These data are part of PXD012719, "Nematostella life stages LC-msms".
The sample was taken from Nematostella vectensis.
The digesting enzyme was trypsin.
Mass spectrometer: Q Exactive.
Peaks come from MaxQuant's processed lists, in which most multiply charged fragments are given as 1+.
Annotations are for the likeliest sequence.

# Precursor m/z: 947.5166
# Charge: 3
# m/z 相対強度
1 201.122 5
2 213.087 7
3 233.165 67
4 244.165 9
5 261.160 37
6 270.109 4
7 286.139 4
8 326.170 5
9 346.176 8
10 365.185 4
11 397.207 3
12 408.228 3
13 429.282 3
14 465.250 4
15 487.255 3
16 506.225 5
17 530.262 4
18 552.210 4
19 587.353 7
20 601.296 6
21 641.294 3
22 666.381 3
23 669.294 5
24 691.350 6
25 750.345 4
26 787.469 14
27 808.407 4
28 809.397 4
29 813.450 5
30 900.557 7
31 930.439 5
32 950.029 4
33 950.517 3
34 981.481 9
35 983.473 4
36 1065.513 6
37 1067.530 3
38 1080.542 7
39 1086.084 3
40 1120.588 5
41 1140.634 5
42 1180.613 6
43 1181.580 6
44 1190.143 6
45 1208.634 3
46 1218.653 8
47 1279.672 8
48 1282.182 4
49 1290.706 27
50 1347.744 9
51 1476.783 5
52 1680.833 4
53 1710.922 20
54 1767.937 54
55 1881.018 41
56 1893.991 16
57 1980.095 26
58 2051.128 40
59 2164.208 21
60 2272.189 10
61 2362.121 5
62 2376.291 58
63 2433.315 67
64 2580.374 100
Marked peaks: [(244.165, "y(2)"), (429.282, "y(4)"), (587.353, "y(6)"), (787.469, "y(8)"), (900.557, "y(9)"), (1710.922, "y(16)"), (1767.937, "y(17)"), (1881.018, "y(18)"), (1980.095, "y(19)"), (2051.128, "y(20)"), (2164.208, "y(21)"), (2376.291, "y(23)"), (2433.315, "y(24)"), (2580.374, "y(25)"), (1290.706, "y(25)²⁺"), (261.160, "b(2)"), (408.228, "b(3)"), (465.250, "b(4)"), (1208.634, "y(24)-NH3²⁺"), (1282.182, "y(25)-NH3²⁺"), (233.165, "a(2)"), (201.122, "int LS"), (213.087, "int PD"), (270.109, "int GPD"), (326.170, "int PDL"), (397.207, "int PDLA")]
Possible peptides:
  FIFGPDLAVLGPHESFNVLSLSAGKPK (confident)
Formula: C134H206N32O36 | Theoretical neutral mass: 2839.5273 Da | Mass error: +0.3 ppm | Explained intensity: 75% | From protein: Major vault protein (NEMVEDRAFT_v1g238247, A7RH80) | Protein positions: 559-585 | Organism: Nematostella vectensis | Observed mass: 2839.528 Da